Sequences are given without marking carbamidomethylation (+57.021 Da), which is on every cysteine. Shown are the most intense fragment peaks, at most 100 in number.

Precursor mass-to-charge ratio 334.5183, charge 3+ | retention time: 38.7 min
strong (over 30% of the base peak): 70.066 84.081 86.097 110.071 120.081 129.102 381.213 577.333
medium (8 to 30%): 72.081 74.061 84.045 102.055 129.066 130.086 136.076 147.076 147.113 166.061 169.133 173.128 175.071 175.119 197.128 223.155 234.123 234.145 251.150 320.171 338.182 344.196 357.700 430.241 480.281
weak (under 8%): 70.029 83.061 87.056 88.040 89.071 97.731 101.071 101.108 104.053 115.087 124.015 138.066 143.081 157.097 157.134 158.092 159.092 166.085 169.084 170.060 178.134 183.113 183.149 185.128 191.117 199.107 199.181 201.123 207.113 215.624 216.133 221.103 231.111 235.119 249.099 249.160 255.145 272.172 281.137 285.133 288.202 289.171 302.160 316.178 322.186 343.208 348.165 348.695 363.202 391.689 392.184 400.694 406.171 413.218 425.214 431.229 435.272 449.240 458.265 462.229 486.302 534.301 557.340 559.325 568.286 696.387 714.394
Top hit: SSLHPVFSK (prob. 99%)
PTMs: none
Elemental formula: C46H72N12O13
Precursor mass error: -1.1 ppm
Taxon: Mus musculus
Observed mass: 1000.533 Da
Peak annotations: y1 147.11, y1²⁺ 74.06, y2 234.15, y3 381.21, y4 480.28, y5 577.33, y5²⁺ 289.17, y6 714.39, y6²⁺ 357.70, b2 175.07, b4 425.21, y1-H2O 129.10, y1-NH3 130.09, y2-H2O 216.13, y3-H2O 363.20, y5-H2O 559.33, y6-H2O 696.39, y6-H2O²⁺ 348.70, y8-NH3²⁺ 449.24, a2 147.08, internal-PV-CO 169.13, internal-SL-CO 173.13, internal-SL-H2O 183.11, internal-PV 197.13, internal-SL 201.12, internal-LH-CO 223.16, internal-HP 235.12, internal-LH 251.15, internal-SLH-H2O 320.17, internal-SLH 338.18, internal-PVF 344.20, internal-PVFS 431.23, immonium P 70.07, immonium V 72.08, immonium K-NH3 84.08, immonium L/I 86.10, immonium K 101.11, immonium H 110.07, immonium F 120.08

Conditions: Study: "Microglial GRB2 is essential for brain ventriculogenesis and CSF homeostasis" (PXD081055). Species of origin: Mus musculus. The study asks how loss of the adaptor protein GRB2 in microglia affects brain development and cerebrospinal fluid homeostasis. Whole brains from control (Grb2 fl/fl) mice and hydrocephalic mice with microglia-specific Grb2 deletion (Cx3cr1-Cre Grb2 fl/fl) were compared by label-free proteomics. Conditions of this sample: material: whole brain; genotype: microglia-specific Grb2 knockout (Cx3cr1-Cre Grb2 fl/fl); health: hydrocephalus. The digestion used trypsin. Peptides were fragmented with HCD and the spectra were recorded on Q Exactive Plus.